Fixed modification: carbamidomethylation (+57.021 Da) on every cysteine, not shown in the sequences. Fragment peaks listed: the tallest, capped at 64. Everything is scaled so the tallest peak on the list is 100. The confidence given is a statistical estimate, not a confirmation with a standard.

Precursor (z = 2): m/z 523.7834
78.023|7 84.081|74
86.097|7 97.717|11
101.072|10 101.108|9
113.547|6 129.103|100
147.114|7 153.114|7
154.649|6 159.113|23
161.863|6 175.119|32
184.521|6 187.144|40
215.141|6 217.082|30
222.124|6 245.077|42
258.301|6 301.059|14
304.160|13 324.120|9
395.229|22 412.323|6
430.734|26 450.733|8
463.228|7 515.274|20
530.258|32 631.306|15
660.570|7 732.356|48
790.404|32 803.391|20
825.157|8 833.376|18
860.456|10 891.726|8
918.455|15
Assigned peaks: 84.081 is imm K-NH3; 86.097 is imm L/I; 101.072 is imm Q; 101.108 is a1; 175.119 is y1; 304.160 is y2; 450.733 is y8-H2O++; 515.274 is prec-NH3++; 790.404 is y7; 918.455 is y8
Assignment: KQTLSNAER - confident
Modifications: none; Formula: C42H75N15O16; Error: +0.6 ppm; Intensity explained: 28%; Cleavages seen: 4 of 8
Further peaks fit a co-eluting peptide: DEATTPEER/2 at m/z 524.23, with 245.077 is b2; 530.258 is y4; 631.306 is y5; 732.356 is y6; 803.391 is y7

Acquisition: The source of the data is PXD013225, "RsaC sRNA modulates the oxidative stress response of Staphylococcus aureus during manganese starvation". Origin (species): Staphylococcus aureus. Conditions of this sample: material: cytoplasmic proteins; method: label-free nanoLC-MS/MS. Digestion enzyme: trypsin.